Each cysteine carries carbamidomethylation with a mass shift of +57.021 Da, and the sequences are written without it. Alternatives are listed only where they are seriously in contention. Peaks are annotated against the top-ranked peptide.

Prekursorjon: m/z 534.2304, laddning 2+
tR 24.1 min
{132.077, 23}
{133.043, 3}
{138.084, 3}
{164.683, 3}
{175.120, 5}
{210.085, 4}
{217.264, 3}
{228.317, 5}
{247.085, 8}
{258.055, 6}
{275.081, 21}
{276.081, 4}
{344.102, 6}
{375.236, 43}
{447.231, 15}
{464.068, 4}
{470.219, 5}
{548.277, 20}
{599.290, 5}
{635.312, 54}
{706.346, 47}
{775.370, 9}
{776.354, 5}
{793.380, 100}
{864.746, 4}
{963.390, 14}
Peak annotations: imm. C(cam) (133.043); y1 (175.120); a2 (247.085); b2-NH3 (258.055); b2 (275.081); b3-H2O (344.102); y4 (447.231); y5 (548.277); y6 (635.312); y7 (706.346); y8-H2O (775.370); y8-NH3 (776.354); y8 (793.380)
Shortlist:
1. NCSASTSQGR, almost certain
PTMs: only the fixed ones
Calculated monoisotopic mass: 1066.4462 Da
Precursor error: +0.1 ppm
Intensity explained: 71%
Backbone bonds with an ion: 6 of 9
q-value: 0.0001
Protein match: ADP-ribosylation factor-like protein 6-interacting protein 4 (ARL6IP4, Q66PJ3)
Taxon: Homo sapiens
Neutral mass: 1066.446 Da
Stretches of unproven order: N1-C2, S7-G9

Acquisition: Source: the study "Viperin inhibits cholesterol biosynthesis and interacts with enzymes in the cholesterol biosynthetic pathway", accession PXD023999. Biological source: Homo sapiens. The sample: strain: HEK293T; material: cells; genotype: 3x-FLAG empty vector; treatment: anti-FLAG pull-down; extract: anti-FLAG immunoprecipitation. Proteins were proteolysed with trypsin. The mass spectrometer used was Orbitrap Fusion, with HCD as the fragmentation method.